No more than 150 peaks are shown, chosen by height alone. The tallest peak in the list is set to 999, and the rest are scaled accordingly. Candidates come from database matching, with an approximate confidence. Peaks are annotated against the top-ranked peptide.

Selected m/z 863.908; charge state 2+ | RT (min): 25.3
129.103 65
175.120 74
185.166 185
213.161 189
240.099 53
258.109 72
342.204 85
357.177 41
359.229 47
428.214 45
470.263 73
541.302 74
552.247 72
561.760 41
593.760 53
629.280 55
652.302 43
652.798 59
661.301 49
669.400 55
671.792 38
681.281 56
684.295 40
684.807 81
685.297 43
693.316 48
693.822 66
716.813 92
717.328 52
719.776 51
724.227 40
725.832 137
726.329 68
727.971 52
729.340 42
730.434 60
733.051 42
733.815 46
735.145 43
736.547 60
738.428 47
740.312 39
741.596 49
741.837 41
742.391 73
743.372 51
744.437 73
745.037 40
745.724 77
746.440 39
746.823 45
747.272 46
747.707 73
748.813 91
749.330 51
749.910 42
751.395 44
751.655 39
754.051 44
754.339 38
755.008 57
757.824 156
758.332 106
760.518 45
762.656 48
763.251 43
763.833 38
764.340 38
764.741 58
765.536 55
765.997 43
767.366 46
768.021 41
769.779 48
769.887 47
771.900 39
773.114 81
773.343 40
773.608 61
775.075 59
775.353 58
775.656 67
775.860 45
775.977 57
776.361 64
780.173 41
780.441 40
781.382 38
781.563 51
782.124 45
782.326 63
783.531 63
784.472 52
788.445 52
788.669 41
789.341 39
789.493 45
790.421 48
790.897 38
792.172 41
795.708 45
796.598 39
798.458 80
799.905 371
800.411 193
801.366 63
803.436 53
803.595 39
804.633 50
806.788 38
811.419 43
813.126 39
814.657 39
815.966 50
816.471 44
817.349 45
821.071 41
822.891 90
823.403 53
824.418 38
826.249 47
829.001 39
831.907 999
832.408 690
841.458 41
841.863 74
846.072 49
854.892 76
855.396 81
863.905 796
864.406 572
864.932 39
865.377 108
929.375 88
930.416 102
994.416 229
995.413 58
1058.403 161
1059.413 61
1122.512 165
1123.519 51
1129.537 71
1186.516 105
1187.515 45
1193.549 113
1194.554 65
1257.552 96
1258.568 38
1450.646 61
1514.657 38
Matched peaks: 831.91 [p-CH4SO^2], 863.91 [p^2], 832.41 [p-CH4SO^2 isotope], 864.41 [p^2 isotope], 994.42 [y8-CH4SO], 213.16 [b2], 185.17 [a2], 1122.51 [y9-CH4SO], 757.82 [y12^2], 725.83 [y12-CH4SO^2], 1193.55 [y10-CH4SO], 865.38 [y7-CH4SO], 758.33 [y12^2 isotope], 1186.52 [y9], 1257.55 [y10], 929.38 [y7], 342.20 [b3], 541.30 [b5], 175.12 [y1], 470.26 [b4], 552.25 [y4], 726.33 [y12-CH4SO^2 isotope], 693.82 [y11^2 isotope], 1194.55 [y10-CH4SO isotope], 1450.65 [y12-CH4SO], 995.41 [y8-CH4SO isotope], 629.28 [y10^2], 669.40 [b6], 593.76 [y9^2], 1123.52 [y9-CH4SO isotope], 693.32 [y11^2], 428.21 [int. VEQA], 1187.52 [y9 isotope], 561.76 [y9-CH4SO^2], 357.18 [int. VEQ], 1514.66 [y12]
First choice: IVEQAKEM[Oxidation]TETM[Oxidation]ER
Match confidence: near certain, 99%
PTMs: oxidation on M8 and oxidation on M12; Cleavages seen: 8 of 13; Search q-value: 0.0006; Protein: Unconventional myosin-Va (Myo5a, Q99104); Protein positions: 1045-1058

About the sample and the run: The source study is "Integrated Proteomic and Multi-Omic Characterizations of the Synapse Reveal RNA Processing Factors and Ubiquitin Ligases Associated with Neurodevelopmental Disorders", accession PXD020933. Organisms in this study: Homo sapiens and Mus musculus. Recorded for this sample: material: cortex; genotype: wild type; treatment: immunoprecipitation with anti-CUL3; time: adult; extract: immunoprecipitate. The digestion used trypsin. The fragmentation method was HCD, and the measurements were made on Q Exactive.